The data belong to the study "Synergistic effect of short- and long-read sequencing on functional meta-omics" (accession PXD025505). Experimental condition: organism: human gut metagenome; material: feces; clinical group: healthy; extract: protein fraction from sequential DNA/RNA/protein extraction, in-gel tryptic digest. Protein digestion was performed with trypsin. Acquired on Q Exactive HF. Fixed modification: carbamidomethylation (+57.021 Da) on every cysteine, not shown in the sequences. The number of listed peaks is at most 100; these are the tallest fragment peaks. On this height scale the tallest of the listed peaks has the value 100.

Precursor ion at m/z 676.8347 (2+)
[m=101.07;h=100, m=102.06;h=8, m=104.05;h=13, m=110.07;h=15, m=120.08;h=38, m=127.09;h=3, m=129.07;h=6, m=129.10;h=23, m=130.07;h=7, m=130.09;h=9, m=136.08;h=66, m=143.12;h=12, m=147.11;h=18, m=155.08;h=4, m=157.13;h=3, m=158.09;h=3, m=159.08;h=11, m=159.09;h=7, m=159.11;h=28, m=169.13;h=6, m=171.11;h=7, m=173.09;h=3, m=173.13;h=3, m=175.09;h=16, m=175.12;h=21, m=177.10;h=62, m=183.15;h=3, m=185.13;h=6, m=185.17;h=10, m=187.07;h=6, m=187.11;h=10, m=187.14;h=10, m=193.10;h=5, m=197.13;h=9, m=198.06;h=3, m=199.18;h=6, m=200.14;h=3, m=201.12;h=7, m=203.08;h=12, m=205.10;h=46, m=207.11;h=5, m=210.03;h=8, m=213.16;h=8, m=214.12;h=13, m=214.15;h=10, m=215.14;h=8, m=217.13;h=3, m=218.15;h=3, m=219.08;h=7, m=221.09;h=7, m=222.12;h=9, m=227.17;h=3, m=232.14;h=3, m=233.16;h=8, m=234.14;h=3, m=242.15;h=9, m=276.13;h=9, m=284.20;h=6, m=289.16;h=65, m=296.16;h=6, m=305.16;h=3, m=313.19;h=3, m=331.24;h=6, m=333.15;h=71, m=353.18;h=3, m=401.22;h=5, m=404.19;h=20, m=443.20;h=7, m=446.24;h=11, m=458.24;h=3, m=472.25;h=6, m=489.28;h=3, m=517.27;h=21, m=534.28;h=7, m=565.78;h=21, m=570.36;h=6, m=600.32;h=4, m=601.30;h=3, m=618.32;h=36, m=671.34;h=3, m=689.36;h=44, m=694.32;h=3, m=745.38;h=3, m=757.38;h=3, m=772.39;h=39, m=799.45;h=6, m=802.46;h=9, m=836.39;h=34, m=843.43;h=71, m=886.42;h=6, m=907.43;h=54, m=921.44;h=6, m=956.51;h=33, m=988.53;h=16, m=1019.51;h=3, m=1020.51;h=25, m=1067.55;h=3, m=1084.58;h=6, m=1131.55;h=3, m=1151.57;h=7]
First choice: GFQLAM[Oxidation]ATLDGGR
Reliability: almost certain, 99%
Elemental formula: C57H93N17O19S
Calculated monoisotopic mass: 1351.6554 Da
Error: -0.4 ppm
Bonds covered: 10 of 12
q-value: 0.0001
Neutral mass: 1351.655 Da
Order not shown by the fragments: G1-F2, A5-M6
Peak identities: immonium Q 101.07 | immonium M 104.05 | immonium F 120.08 | internal-AT-H2O 155.08 | internal-LA-CO 157.13 | y1-NH3 158.09 | internal-AT 173.09 | y1 175.12 | a2 177.10 | internal-LA 185.13 | internal-TL-CO 187.14 | internal-TL-H2O 197.13 | b2 205.10 | internal-QL-CO 214.15 | internal-TL 215.14 | internal-AM[Oxidation] 219.08 | y2 232.14 | internal-QL 242.15 | internal-FQ 276.13 | y3 289.16 | a3 305.16 | internal-QLA 313.19 | b3 333.15 | y4 404.19 | b4 446.24 | y11-H2O++ 565.78 | b6-CH4SO 600.32 | y6 618.32 | y7-H2O 671.34 | y7 689.36 | y8-CH4SO 772.39 | b8 836.39 | y9-CH4SO 843.43 | y9 907.43 | y10-CH4SO 956.51 | y10 1020.51 | y11-CH4SO 1084.58 | y11-NH3 1131.55